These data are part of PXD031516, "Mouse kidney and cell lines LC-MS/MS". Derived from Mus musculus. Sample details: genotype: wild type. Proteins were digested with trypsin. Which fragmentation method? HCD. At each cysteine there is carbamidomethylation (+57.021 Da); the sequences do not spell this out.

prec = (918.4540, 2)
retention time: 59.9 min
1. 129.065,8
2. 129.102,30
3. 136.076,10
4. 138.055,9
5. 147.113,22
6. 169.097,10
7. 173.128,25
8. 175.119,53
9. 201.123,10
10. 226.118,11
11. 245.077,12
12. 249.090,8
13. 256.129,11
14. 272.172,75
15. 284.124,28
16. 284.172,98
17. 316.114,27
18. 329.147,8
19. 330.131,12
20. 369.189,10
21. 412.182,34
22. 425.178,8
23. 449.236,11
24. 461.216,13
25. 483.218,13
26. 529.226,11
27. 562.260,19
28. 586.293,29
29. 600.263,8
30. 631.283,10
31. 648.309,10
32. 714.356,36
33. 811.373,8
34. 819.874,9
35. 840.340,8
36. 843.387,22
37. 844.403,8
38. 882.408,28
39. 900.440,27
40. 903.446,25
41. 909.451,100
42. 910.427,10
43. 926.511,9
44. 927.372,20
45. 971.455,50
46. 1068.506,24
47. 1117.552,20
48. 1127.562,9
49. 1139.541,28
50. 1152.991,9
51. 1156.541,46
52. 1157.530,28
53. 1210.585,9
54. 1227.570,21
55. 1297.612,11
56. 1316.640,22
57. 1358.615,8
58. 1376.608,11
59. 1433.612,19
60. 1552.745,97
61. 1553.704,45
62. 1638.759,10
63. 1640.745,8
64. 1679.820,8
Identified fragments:
- 175.119: y1
- 648.309: y8
- 882.408: y10
- 1068.506: y12
- 1139.541: y13
- 1210.585: y14
- 1297.612: y15
- 1552.745: y18
- 284.172: b2
- 1117.552: b11
- 1316.640: b14
- 631.283: y8-17
- 586.293: b12-17^2
- 909.451: parent-18^2
- 256.129: int(PAS)
- 136.076: Imm-Y
First choice: [Formyl]-VRPASSAASVYAGAGGSGSR
Certainty: fair, 75%
Measured neutral mass: 1834.893 Da